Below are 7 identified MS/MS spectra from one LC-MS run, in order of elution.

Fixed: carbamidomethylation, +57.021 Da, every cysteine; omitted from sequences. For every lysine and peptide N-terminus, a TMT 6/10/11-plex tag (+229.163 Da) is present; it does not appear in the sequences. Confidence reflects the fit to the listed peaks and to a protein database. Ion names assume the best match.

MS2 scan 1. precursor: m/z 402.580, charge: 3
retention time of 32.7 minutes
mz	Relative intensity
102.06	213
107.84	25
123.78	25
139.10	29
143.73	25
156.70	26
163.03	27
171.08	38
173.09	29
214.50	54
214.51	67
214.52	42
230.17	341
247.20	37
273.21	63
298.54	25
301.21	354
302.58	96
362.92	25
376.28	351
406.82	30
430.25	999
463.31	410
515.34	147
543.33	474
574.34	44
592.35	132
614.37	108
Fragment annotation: 376.28 is y1 +K; 463.31 is y2 +S; 592.35 is y3 +E; 301.21 is b1 +A; 430.25 is b2 +E; 543.33 is b3 +L; 614.37 is b4 +A; 574.34 is y3-H2O; 273.21 is a1; 515.34 is a3; 102.06 is immonium E; 230.17 is intact tag
Candidate peptides: {"AELAESK": 0.85, "other": 0.15}
Intensity explained: 86%; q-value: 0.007

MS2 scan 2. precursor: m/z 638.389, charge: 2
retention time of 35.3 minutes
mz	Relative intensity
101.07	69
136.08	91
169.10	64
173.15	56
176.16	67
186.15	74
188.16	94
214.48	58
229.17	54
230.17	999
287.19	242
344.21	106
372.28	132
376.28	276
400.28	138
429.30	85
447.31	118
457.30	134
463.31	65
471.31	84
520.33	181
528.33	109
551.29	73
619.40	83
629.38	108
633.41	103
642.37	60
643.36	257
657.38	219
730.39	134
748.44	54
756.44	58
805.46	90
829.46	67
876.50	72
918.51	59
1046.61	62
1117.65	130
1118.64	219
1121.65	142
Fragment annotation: 376.28 is y1 +K; 463.31 is y2 +S; 520.33 is y3 +G; 619.40 is y4 +V; 748.44 is y5 +E; 805.46 is y6 +G; 876.50 is y7 +A; 287.19 is b1 +G; 400.28 is b2 +L; 471.31 is b3 +A; 528.33 is b4 +G; 657.38 is b5 +E; 756.44 is b6 +V; 372.28 is a2; 629.38 is precursor-H2O²⁺; 230.17 is intact tag
Candidate peptides: {"GLAGEVGSK": 0.99}
Intensity explained: 55%; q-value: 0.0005

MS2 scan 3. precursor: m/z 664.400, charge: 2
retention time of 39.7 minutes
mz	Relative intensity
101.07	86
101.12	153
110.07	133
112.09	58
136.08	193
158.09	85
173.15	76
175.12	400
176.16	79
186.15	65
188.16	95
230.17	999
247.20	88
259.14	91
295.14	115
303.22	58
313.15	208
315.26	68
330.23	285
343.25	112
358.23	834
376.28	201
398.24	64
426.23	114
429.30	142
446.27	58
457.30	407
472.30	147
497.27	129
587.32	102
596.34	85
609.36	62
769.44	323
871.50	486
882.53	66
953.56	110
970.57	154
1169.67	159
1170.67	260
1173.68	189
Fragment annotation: 175.12 is y1 +R; 446.27 is y4 +AVT; 871.50 is y8; 970.57 is y9 +V; 358.23 is b1 +Q; 457.30 is b2 +V; 769.44 is b5 +PSQ; 882.53 is b6 +I; 953.56 is b7 +A; 158.09 is y1-NH3; 259.14 is y2-NH3; 330.23 is a1; 429.30 is a2; 295.14 is PSQ-H2O internal; 313.15 is PSQ internal; 426.23 is PSQI internal; 497.27 is PSQIA internal; 596.34 is PSQIAV internal; 101.07 is immonium Q; 112.09 is immonium R-NH3; 230.17 is intact tag
Candidate peptides: {"QVPSQIAVTR": 0.99}
Intensity explained: 69%; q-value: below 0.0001

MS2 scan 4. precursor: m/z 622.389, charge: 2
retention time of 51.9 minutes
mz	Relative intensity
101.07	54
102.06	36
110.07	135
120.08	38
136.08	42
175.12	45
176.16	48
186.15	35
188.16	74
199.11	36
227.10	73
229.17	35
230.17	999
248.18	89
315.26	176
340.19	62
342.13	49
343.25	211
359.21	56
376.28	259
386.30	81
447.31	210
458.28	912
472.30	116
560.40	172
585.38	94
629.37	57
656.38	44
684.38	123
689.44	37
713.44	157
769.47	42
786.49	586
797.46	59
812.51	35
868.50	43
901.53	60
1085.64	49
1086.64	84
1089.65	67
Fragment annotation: 376.28 is y1 +K; 447.31 is y2 +A; 560.40 is y3 +L; 689.44 is y4 +E; 786.49 is y5 +P; 901.53 is y6 +D; 343.25 is b1 +L; 458.28 is b2 +D; 684.38 is b4 +PE; 797.46 is b5 +L; 868.50 is b6 +A; 769.47 is y5-NH3; 315.26 is a1; 656.38 is a4; 199.11 is PE-CO internal; 227.10 is PE internal; 340.19 is PEL internal; 342.13 is DPE internal; 102.06 is immonium E; 230.17 is intact tag
Candidate peptides: {"LDPELAK": 0.99}
Intensity explained: 75%; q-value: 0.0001

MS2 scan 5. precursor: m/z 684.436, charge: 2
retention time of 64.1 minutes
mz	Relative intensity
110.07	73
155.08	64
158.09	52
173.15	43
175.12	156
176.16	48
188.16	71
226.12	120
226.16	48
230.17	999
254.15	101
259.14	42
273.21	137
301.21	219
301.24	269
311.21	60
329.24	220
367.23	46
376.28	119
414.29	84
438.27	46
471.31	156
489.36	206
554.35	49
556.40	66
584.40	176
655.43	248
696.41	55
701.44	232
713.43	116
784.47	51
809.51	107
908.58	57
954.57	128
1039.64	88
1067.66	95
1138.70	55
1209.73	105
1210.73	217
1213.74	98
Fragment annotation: 175.12 is y1 +R; 713.43 is y7; 784.47 is y8 +A; 954.57 is y10 +GL; 1067.66 is y11 +L; 301.21 is b1 +A; 414.29 is b2 +L; 471.31 is b3 +G; 584.40 is b4 +L; 655.43 is b5 +A; 809.51 is b7 +PG; 908.58 is b8 +V; 158.09 is y1-NH3; 259.14 is y2-NH3; 696.41 is y7-NH3; 273.21 is a1; 556.40 is a4; 226.12 is APG internal; 254.15 is PGV internal; 367.23 is PGVL internal; 438.27 is PGVLA internal; 230.17 is intact tag
Candidate peptides: {"ALGLAPGVLATR": 0.99}
Intensity explained: 61%; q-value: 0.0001

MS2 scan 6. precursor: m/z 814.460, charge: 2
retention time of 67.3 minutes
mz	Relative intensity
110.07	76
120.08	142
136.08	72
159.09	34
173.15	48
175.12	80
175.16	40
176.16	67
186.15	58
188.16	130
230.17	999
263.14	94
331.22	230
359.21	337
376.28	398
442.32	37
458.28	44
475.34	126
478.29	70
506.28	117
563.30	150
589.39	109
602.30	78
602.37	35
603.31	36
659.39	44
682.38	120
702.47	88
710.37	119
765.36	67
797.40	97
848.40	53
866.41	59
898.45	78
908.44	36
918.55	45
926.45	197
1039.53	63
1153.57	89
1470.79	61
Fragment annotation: 376.28 is y1 +K; 475.34 is y2 +V; 589.39 is y3 +N; 702.47 is y4 +L; 918.55 is y6 +SE; 359.21 is b1 +E; 506.28 is b2 +F; 563.30 is b3 +G; 710.37 is b4 +F; 797.40 is b5 +S; 926.45 is b6 +E; 1039.53 is b7 +L; 1153.57 is b8 +N; 908.44 is b6-H2O; 331.22 is a1; 478.29 is a2; 682.38 is a4; 898.45 is a6; 120.08 is immonium F; 230.17 is intact tag
Candidate peptides: {"EFGFSELNVK": 0.99}
Intensity explained: 75%; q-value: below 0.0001

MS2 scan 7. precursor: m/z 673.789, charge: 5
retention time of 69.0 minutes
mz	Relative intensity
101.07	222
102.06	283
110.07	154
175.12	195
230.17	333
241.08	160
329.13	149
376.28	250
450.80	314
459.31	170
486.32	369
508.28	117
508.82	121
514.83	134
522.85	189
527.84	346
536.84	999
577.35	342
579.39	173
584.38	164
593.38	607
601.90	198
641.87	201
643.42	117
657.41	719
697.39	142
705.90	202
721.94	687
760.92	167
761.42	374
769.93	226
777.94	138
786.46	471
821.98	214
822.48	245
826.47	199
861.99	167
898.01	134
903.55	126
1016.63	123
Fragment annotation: 175.12 is y1 +R; 903.55 is y5; 1016.63 is y6 +L; 508.82 is y6²⁺; 577.35 is y7²⁺ +H; 641.87 is y8²⁺ +E; 705.90 is y9²⁺ +Q; 769.93 is y10²⁺ +Q; 826.47 is y11²⁺ +I; 861.99 is y12²⁺ +A; 450.80 is b4²⁺; 486.32 is b5²⁺ +A; 536.84 is b6²⁺ +T; 593.38 is b7²⁺ +L; 657.41 is b8²⁺ +Q; 721.94 is b9²⁺ +E; 786.46 is b10²⁺ +E; 821.98 is b11²⁺ +A; 697.39 is y9-NH3²⁺; 760.92 is y10-H2O²⁺; 761.42 is y10-NH3²⁺; 527.84 is b6-H2O²⁺; 584.38 is b7-H2O²⁺; 777.94 is b10-NH3²⁺; 101.07 is immonium Q; 102.06 is immonium E; 110.07 is immonium H; 230.17 is intact tag; 822.48 is b11²⁺ 13C
Candidate peptides: {"AKLEATLQEEAAIQQEHLEELKR": 0.99}
Intensity explained: 83%; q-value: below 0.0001

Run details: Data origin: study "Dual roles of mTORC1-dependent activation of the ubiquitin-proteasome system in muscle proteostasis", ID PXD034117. The sample comes from Mus musculus. Sample conditions: material: skeletal muscle. The peptides come from proteins digested with trypsin. The peptides were measured on Q Exactive HF.